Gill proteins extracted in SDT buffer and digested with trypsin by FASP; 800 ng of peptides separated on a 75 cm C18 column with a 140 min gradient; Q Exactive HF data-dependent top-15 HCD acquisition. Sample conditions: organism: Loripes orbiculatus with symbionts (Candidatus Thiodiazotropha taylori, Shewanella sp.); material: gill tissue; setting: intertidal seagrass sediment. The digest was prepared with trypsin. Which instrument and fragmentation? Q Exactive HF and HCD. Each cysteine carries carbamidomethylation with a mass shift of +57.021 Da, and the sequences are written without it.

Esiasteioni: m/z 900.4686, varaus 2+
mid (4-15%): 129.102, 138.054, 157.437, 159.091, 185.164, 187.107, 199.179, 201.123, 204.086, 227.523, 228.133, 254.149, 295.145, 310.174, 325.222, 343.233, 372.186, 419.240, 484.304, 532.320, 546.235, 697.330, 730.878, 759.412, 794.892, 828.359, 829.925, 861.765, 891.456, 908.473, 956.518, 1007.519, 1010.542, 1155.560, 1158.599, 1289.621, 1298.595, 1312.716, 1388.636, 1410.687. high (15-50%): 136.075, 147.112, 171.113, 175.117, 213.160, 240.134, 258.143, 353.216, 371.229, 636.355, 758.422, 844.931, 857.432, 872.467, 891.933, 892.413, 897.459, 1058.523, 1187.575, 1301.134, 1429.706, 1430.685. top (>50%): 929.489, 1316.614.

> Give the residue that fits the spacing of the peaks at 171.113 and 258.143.
The spacing comes out at 87.030. That corresponds to serine (S), residue mass 87.032.

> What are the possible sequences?
VASLIEEEGNPELMLR
Chance of being right: 0.99

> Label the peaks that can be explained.
171.113 -> b2; 175.117 -> y1; 201.123 -> int(SL); 240.134 -> b3-H2O; 258.143 -> b3; 343.233 -> a4; 353.216 -> b4-H2O; 371.229 -> b4; 419.240 -> y3; 484.304 -> b5; 532.320 -> y4; 758.422 -> y6; 872.467 -> y7; 891.456 -> precursor-H2O^2; 891.933 -> precursor-NH3^2; 929.489 -> y8; 1058.523 -> y9; 1187.575 -> y10; 1298.595 -> y11-H2O; 1316.614 -> y11; 1429.706 -> y12